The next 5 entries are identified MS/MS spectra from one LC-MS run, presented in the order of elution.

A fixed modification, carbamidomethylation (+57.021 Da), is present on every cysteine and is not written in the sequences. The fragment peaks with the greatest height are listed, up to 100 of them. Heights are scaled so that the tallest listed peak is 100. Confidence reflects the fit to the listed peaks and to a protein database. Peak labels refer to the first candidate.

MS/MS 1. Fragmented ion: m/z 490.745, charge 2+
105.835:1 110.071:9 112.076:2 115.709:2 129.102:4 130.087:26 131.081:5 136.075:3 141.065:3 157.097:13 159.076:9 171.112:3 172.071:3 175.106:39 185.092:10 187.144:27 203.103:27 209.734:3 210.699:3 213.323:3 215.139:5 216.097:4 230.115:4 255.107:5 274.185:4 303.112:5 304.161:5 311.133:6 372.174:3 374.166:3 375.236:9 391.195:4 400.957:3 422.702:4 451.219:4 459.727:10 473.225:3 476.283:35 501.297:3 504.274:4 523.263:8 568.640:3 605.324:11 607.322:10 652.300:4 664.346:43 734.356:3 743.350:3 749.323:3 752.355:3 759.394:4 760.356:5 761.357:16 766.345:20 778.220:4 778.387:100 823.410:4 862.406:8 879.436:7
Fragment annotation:
172.07 → internal-NG
175.11 → a2
185.09 → b2-H2O
203.10 → b2
216.10 → internal-TN
274.19 → y2
303.11 → internal-NGM
304.16 → y5^2+
374.17 → b4
375.24 → y3
476.28 → y4
607.32 → y5
664.35 → y6
761.36 → y7-NH3
778.39 → y7
862.41 → y8-NH3
879.44 → y8
Plausible peptides:
#1 TTNGMTTVR (confidence 99%)
Theoretical neutral mass: 979.4757 Da; Intensity explained: 57%; Precursor neutral mass: 979.475 Da

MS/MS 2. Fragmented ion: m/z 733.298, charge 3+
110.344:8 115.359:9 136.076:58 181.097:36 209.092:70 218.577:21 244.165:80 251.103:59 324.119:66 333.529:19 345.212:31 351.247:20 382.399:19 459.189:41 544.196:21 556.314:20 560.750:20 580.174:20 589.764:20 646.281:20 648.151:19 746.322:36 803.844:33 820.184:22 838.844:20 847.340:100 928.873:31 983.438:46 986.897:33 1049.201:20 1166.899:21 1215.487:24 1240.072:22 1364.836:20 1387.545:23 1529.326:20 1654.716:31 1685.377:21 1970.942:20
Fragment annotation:
136.08 → Y immonium
209.09 → b2-H2O
244.17 → y2
251.10 → internal-YS
324.12 → b3-H2O
345.21 → y3
560.75 → y10^2+
646.28 → y12^2+
746.32 → y14^2+
803.84 → y15^2+
838.84 → y16-NH3^2+
847.34 → y16^2+
928.87 → y17^2+
983.44 → y9
Plausible peptides:
#1 EPDYSDAENGHDYGSSETPK (confidence 90%)
Theoretical neutral mass: 2196.8720 Da; Intensity explained: 55%; Precursor neutral mass: 2196.872 Da

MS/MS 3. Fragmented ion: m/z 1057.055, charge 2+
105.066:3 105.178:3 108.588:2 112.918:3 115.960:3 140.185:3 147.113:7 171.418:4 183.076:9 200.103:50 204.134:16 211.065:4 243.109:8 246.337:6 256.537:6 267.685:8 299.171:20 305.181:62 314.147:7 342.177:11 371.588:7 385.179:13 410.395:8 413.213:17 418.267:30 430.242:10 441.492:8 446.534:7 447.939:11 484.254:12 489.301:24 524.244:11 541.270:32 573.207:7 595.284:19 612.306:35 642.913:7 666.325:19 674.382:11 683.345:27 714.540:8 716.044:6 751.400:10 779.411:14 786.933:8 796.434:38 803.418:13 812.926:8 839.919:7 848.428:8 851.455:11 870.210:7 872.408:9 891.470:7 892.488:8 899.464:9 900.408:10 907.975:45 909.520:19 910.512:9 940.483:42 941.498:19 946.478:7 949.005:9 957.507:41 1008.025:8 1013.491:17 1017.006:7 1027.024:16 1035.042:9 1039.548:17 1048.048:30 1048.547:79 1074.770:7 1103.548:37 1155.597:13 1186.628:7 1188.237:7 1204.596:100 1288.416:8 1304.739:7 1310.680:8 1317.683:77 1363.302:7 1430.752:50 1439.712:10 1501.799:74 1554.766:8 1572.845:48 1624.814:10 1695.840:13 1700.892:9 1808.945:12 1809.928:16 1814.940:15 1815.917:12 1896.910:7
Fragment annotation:
147.11 → y1
183.08 → b2-NH3
200.10 → b2
204.13 → y2
243.11 → internal-NQ
299.17 → b3
305.18 → y3
314.15 → internal-NQA
342.18 → internal-QVN
385.18 → internal-NQAA
413.21 → b4
418.27 → y4
489.30 → y5
524.24 → b5-NH3
541.27 → b5
595.28 → b6-NH3
612.31 → b6
666.33 → b7-NH3
674.38 → y7
683.35 → b7
751.40 → y14^2+
779.41 → b8-NH3
786.93 → y15^2+
796.43 → b8
803.42 → y8
839.92 → b16-NH3^2+
848.43 → b16^2+
892.49 → b9-NH3
899.46 → y17-NH3^2+
907.98 → y17^2+
909.52 → b9
940.48 → y9
946.48 → b18-H2O^2+
949.01 → y18-NH3^2+
957.51 → y18^2+
1048.05 → prec-H2O^2+
1048.55 → prec-NH3^2+
1103.55 → y10
1155.60 → b11-H2O
1204.60 → y11
1310.68 → b12
1317.68 → y12
1430.75 → y13
1439.71 → b13
1501.80 → y14
1572.85 → y15
1624.81 → b15
1695.84 → b16
1700.89 → y16
1808.95 → b17
1814.94 → y17
Plausible peptides:
#1 AQVNQAALLTYHENAALTGK (confidence 99%)
Theoretical neutral mass: 2112.0964 Da; Intensity explained: 78%; Precursor neutral mass: 2112.095 Da

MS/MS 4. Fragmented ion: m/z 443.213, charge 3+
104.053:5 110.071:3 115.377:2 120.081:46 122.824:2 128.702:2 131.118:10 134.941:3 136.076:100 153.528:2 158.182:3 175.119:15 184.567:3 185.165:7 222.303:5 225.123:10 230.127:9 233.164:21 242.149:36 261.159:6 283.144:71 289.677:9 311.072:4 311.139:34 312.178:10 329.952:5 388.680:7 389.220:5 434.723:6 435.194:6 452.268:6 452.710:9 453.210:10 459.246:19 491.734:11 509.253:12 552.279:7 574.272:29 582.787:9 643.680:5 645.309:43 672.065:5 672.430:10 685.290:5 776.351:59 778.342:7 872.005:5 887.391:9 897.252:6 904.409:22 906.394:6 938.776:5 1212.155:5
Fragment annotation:
104.05 → M immonium
110.07 → H immonium
120.08 → F immonium
136.08 → Y immonium
175.12 → y1
230.13 → y3^2+
233.16 → internal-FI-CO
242.15 → internal-IQ
261.16 → internal-FI
283.14 → a2
311.14 → b2
312.18 → y2
388.68 → y6^2+
389.22 → internal-FIQ
452.71 → y7^2+
453.21 → y7^2+ M+1
459.25 → y3
509.25 → y8^2+
552.28 → b4
574.27 → y4
582.79 → y9^2+
645.31 → y5
776.35 → y6
887.39 → y7-NH3
904.41 → y7
Plausible peptides:
#1 YFIQMADFHR (confidence 99%)
Theoretical neutral mass: 1326.6179 Da; Intensity explained: 79%; Precursor neutral mass: 1326.617 Da

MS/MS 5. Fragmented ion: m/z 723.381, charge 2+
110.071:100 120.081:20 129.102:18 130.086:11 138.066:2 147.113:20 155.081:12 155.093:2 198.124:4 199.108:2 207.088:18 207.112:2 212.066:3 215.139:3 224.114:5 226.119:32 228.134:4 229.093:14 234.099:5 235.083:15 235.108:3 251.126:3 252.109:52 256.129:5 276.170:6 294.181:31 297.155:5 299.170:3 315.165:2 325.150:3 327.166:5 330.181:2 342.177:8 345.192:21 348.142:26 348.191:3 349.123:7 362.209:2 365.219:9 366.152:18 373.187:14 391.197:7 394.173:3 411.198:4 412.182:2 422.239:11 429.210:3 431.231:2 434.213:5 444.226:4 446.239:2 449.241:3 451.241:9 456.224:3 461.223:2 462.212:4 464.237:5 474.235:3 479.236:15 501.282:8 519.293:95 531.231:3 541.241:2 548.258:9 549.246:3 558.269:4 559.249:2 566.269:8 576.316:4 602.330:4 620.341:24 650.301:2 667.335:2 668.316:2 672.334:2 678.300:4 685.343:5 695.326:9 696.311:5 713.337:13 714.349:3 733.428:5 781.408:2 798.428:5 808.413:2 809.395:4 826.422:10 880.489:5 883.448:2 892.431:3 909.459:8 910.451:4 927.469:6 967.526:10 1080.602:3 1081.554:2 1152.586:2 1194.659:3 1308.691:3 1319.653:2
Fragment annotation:
110.07 → H immonium
120.08 → F immonium
129.10 → y1-H2O
130.09 → y1-NH3
147.11 → y1
155.08 → internal-PG
199.11 → internal-TP
207.11 → internal-SF-CO
215.14 → internal-IT
224.11 → a2
226.12 → internal-PGA
228.13 → internal-NL
229.09 → internal-NN
234.10 → b2-H2O
235.08 → b2-NH3
235.11 → internal-SF
252.11 → b2
256.13 → internal-TPG
276.17 → y2-H2O
294.18 → y2
297.16 → internal-NLS-H2O
315.17 → internal-NLS
327.17 → internal-TPGA
342.18 → internal-NNL
348.14 → b3-H2O
348.19 → y3-NH3
349.12 → b3-NH3
362.21 → internal-FIT
365.22 → y3
366.15 → b3
373.19 → internal-PGAF
422.24 → y4
429.21 → internal-NNLS
449.24 → internal-SFIT
451.24 → a4
461.22 → b4-H2O
462.21 → b4-NH3
464.24 → b8^2+
479.24 → b4
519.29 → y5
548.26 → b5-H2O
549.25 → b5-NH3
566.27 → b5
602.33 → y6-H2O
620.34 → y6
685.34 → a6
695.33 → b6-H2O
696.31 → b6-NH3
713.34 → b6
733.43 → y7
798.43 → a7
808.41 → b7-H2O
809.40 → b7-NH3
826.42 → b7
880.49 → y8
909.46 → b8-H2O
927.47 → b8
967.53 → y9
1080.60 → y10
1152.59 → b11
1194.66 → y11
1308.69 → y12
Plausible peptides:
#1 HNNLSFITPGAFK (confidence 99%)
Theoretical neutral mass: 1444.7463 Da; Intensity explained: 84%; Precursor neutral mass: 1444.747 Da

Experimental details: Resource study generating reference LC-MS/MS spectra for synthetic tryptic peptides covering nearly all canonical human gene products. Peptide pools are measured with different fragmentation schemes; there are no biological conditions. Experimental condition: run type: standard. Fragmentation was done with HCD. These are synthetic peptides, not a digest.